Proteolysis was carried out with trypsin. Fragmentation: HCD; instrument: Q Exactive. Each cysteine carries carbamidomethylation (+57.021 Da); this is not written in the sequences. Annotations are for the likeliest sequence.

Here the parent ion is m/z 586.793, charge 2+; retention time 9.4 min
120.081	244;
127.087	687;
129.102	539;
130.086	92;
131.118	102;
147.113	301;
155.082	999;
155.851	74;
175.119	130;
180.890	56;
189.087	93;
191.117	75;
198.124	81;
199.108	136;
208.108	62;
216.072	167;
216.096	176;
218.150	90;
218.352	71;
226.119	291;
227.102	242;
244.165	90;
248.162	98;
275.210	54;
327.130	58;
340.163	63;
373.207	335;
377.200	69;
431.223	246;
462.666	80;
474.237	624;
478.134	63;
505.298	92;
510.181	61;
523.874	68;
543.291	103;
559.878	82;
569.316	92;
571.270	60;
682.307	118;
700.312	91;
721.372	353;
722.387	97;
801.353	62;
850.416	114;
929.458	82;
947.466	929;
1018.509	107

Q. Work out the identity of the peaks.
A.
  147.113 y1
  248.162 y2
  377.200 y3
  505.298 y4
  721.372 y6
  850.416 y7
  947.466 y8
  474.237 y8^2
  1018.509 y9
  155.082 b2
  226.119 b3
  129.102 y1-18
  130.086 y1-17
  929.458 y8-18
  208.108 b3-18
  127.087 a2
  198.124 a3
  199.108 internal PE-28
  227.102 internal PE
  571.270 internal PESEK
  700.312 internal PESEKE

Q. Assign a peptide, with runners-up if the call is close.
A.
- GPAPESEKETK 0.99

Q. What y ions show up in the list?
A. y1, y2, y3, y4, y6, y7, y8 and y9.

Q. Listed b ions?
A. b2 and b3.